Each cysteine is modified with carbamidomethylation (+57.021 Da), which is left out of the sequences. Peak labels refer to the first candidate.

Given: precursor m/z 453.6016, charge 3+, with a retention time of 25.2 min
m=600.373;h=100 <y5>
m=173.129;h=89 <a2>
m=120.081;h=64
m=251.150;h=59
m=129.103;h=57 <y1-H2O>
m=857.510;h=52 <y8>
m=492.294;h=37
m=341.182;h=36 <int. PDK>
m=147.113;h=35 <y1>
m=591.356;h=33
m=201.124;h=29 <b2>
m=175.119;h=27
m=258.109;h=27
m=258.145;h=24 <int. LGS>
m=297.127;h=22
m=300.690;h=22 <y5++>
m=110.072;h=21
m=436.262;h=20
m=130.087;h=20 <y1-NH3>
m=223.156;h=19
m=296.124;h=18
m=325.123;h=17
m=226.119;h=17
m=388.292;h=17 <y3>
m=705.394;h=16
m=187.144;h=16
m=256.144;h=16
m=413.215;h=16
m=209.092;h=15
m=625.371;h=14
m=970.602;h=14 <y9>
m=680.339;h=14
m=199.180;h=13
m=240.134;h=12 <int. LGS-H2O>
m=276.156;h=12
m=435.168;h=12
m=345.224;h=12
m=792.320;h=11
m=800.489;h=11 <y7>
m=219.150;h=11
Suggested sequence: ISSTLGSIPDKLK
Confidence: 99%
Formula: C60H107N15O20
Calculated monoisotopic mass: 1357.7817 Da
Precursor error: +0.9 ppm
Share of listed intensity explained: 48%
Cleavages seen: 7 of 12
Residues whose order the peaks leave open: I1-S2, S3-T4, S7-I8, P9-D10, K11-L12

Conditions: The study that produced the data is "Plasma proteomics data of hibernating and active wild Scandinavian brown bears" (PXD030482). Sampled organism(s): Ursus arctos arctos. The sample: material: blood plasma (EDTA); extract: 50K MWCO filter permeate. The proteins had been digested by trypsin. Spectra were recorded on Q Exactive HF using HCD fragmentation.